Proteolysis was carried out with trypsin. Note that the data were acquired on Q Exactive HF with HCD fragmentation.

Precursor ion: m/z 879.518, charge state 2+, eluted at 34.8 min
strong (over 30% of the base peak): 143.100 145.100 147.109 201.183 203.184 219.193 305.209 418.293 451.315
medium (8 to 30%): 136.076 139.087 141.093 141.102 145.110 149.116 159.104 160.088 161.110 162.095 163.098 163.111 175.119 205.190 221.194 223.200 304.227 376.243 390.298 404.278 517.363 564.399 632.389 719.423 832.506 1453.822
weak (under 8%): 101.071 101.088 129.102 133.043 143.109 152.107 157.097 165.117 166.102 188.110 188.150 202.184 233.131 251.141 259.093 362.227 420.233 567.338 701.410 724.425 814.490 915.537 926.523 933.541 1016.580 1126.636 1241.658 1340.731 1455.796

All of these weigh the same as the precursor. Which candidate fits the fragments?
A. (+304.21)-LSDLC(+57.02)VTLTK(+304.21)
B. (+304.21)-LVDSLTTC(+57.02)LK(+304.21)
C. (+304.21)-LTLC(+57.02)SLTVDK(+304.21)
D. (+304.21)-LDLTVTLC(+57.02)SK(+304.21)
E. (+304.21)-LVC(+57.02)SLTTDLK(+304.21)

(B)
Matched b and y ions stand at 3 for A, 13 for B, 3 for C, 3 for D and 6 for E.

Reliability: almost certain, 99%
Ion assignments:
y1 +K(+304.21)	451.315
y2 +L	564.399
y3 +C(+57.02)	724.425
y5 +TT	926.523
y7 +SL	1126.636
y8 +D	1241.658
y9 +V	1340.731
b1 +(+304.21)-L	418.293
b2 +V	517.363
b3 +D	632.389
b4 +S	719.423
b5 +L	832.506
b6 +T	933.541
b4-H2O	701.410
b5-H2O	814.490
b6-H2O	915.537
b7-H2O	1016.580
a1	390.298
immonium C(cam)	133.043
cleaved tag	305.209